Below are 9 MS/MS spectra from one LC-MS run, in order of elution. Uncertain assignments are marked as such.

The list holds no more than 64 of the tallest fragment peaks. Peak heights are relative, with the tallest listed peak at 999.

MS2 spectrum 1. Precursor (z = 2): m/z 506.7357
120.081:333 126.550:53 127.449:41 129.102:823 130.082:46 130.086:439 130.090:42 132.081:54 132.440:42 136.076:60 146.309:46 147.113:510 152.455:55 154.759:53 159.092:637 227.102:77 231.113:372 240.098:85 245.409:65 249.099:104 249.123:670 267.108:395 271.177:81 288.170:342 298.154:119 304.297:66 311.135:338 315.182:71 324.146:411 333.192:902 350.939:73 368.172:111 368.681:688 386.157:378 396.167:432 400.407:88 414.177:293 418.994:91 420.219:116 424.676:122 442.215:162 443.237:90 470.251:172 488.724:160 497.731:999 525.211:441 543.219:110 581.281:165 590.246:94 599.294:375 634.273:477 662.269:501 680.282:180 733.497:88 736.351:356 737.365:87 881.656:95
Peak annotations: 147.11 -> y1 +K; 333.19 -> y2 +W; 470.25 -> y3 +H; 599.29 -> y4 +E; 736.35 -> y5 +H; 368.68 -> y5++; 442.22 -> y6++ +F; 414.18 -> b3 +EFH; 543.22 -> b4 +E; 680.28 -> b5 +H; 129.10 -> y1-H2O; 130.09 -> y1-NH3; 315.18 -> y2-H2O; 581.28 -> y4-H2O; 396.17 -> b3-H2O; 525.21 -> b4-H2O; 662.27 -> b5-H2O; 424.68 -> b6-H2O++; 249.12 -> a2; 497.73 -> precursor-H2O++; 249.10 -> int(HE-H2O); 267.11 -> int(HE); 324.15 -> int(HW); 590.25 -> int(HEHW); 120.08 -> immonium F; 159.09 -> immonium W
Rank 1: EFHEHWK (confidence 99%)

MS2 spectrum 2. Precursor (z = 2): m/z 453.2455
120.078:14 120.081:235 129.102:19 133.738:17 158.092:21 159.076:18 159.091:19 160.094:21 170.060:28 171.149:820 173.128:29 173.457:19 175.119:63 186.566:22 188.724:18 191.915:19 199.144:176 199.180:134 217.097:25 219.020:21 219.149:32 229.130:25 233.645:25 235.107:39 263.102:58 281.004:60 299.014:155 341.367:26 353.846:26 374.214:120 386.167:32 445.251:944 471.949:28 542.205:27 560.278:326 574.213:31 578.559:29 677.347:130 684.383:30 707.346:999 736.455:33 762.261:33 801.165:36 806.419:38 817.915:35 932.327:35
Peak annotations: 175.12 -> y1 +R; 374.21 -> y4 +GAA; 445.25 -> y5 +A; 560.28 -> y6 +D; 707.35 -> y7 +F; 806.42 -> y8 +V; 199.14 -> b2 +VV; 158.09 -> y1-NH3; 229.13 -> y2-NH3; 171.15 -> a2; 235.11 -> int(FD-CO); 263.10 -> int(FD); 120.08 -> immonium F
Rank 1: VVFDAGAAR (confidence 99%)

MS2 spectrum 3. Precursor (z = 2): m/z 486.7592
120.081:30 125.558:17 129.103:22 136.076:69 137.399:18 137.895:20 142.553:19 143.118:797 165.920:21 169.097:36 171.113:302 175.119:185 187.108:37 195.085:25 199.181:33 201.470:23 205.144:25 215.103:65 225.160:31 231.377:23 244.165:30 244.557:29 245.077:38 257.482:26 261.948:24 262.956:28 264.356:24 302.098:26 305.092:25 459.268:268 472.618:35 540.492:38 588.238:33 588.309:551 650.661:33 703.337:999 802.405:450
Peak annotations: 175.12 -> y1 +R; 459.27 -> y4 +ANV; 588.31 -> y5 +E; 703.34 -> y6 +D; 802.41 -> y7 +V; 171.11 -> b2 +GI; 143.12 -> a2; 187.11 -> int(VD-CO); 215.10 -> int(VD); 245.08 -> int(DE)
Rank 1: GIVDEANVR (confidence 99%)

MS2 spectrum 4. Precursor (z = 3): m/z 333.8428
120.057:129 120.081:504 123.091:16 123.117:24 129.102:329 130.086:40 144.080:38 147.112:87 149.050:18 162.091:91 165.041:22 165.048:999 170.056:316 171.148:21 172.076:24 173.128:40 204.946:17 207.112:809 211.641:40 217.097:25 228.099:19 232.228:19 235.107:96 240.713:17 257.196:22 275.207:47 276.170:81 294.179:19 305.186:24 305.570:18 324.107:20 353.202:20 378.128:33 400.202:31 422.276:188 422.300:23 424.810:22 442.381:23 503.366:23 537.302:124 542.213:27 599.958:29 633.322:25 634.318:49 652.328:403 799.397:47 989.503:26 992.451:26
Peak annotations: 147.11 -> y1 +K; 275.21 -> y2 +K; 422.28 -> y3 +F; 211.64 -> y3++; 537.30 -> y4 +D; 652.33 -> y5 +D; 799.40 -> y6 +F; 400.20 -> y6++; 129.10 -> y1-H2O; 130.09 -> y1-NH3; 257.20 -> y2-H2O; 634.32 -> y5-H2O; 173.13 -> a2; 378.13 -> int(FDD); 120.08 -> immonium F
Rank 1: LSFDDFKK (confidence 99%)

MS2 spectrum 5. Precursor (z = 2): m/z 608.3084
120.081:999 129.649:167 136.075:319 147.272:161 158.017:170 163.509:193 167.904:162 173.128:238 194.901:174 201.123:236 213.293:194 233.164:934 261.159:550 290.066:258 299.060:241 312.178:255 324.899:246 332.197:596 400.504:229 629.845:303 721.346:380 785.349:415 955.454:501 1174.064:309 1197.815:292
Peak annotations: 785.35 -> y7; 955.45 -> y9 +AV; 261.16 -> b2 +LF; 332.20 -> b3 +A; 201.12 -> y2-NH3; 233.16 -> a2; 120.08 -> immonium F; 136.08 -> immonium Y
Rank 1: LFAVGYEM(ox)AAK (confidence 90%)

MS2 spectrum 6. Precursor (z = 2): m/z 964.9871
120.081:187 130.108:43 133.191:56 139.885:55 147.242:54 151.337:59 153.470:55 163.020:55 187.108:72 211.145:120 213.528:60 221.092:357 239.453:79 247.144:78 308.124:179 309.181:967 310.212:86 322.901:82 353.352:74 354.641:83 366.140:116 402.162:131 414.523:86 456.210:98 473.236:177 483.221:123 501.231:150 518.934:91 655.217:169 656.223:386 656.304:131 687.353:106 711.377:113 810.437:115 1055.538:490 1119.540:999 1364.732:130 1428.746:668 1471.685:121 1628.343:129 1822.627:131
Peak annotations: 1119.54 -> y11; 1428.75 -> y14 +PIV; 402.16 -> b5; 501.23 -> b6 +V; 711.38 -> b8 +PI; 810.44 -> b9 +V; 1055.54 -> y11-CH4SO; 483.22 -> b6-H2O; 473.24 -> a6; 310.21 -> int(VPI)
Rank 1: AAGSDVPIVPGATM(ox)DSTPVK (confidence 60%); or something else (confidence 40%)

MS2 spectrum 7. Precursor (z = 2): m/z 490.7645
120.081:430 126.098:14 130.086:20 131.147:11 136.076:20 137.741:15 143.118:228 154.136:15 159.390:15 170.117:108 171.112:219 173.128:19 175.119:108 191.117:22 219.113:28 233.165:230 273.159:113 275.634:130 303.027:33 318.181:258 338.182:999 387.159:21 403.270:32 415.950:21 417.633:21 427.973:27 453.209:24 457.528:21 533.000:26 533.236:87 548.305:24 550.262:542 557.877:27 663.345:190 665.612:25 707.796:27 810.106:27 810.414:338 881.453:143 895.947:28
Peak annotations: 175.12 -> y1 +R; 338.18 -> y2 +Y; 453.21 -> y3 +D; 550.26 -> y4 +P; 275.63 -> y4++; 663.35 -> y5 +I; 810.41 -> y6 +F; 881.45 -> y7 +A; 171.11 -> b2 +VA; 318.18 -> b3 +F; 533.24 -> y4-NH3; 143.12 -> a2; 191.12 -> int(AF-CO); 219.11 -> int(AF); 120.08 -> immonium F; 136.08 -> immonium Y
Rank 1: VAFIPDYR (confidence 99%)

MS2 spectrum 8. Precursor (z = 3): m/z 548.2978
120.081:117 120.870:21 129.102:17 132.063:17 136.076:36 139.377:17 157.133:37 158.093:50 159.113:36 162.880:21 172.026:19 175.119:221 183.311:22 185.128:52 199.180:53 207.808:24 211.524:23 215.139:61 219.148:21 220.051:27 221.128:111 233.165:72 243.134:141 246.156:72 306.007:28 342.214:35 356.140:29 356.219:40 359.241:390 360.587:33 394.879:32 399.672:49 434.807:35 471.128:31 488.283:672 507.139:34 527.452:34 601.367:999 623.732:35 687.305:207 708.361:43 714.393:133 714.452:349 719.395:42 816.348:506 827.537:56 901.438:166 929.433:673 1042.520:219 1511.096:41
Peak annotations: 175.12 -> y1 +R; 246.16 -> y2 +A; 359.24 -> y3 +L; 488.28 -> y4 +E; 601.37 -> y5 +I; 714.45 -> y6 +I; 827.54 -> y7 +L; 714.39 -> y12++; 687.31 -> b6; 816.35 -> b7 +E; 929.43 -> b8 +L; 1042.52 -> b9 +I; 158.09 -> y1-NH3; 342.21 -> y3-NH3; 399.67 -> b7-H2O++; 901.44 -> a8; 157.13 -> int(LA-CO); 185.13 -> int(LA); 215.14 -> int(EL-CO); 243.13 -> int(EL); 356.22 -> int(ELI)
Rank 1: NTAREDELIIELAR (confidence 99%)

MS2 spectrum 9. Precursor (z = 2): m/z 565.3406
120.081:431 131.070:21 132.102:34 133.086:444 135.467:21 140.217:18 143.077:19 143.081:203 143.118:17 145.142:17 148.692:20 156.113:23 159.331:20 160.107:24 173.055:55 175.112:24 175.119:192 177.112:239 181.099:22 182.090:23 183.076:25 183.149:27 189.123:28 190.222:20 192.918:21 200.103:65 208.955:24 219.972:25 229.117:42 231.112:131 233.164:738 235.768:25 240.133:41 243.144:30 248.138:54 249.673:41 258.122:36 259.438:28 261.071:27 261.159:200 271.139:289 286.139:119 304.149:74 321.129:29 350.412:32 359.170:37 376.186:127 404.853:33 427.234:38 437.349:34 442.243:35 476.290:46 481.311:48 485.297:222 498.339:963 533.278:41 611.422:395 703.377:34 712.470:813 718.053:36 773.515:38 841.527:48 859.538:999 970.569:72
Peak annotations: 175.12 -> y1 +R; 498.34 -> y4 +PLL; 611.42 -> y5 +L; 712.47 -> y6 +T; 859.54 -> y7 +F; 143.08 -> b2 +AA; 271.14 -> b3 +Q; 481.31 -> y4-NH3; 841.53 -> y7-H2O; 970.57 -> y8-NH3; 485.30 -> y8-H2O++; 243.14 -> a3; 200.10 -> int(AQ); 120.08 -> immonium F
Rank 1: AAQFTLPLLR (confidence 99%)

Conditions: The sample was sourced from Candidatus Thiodictyon syntrophicum str. Cad16. Sample conditions: strain: Cad16T; genome: GCA_002813775.1; material: cells from in situ dialysis bag culture; medium: autotrophic Pfennig's medium II; setting: Lake Cadagno chemocline, in situ. Digested with trypsin. The peptide ions were fragmented by HCD; the mass spectrometer was Q Exactive.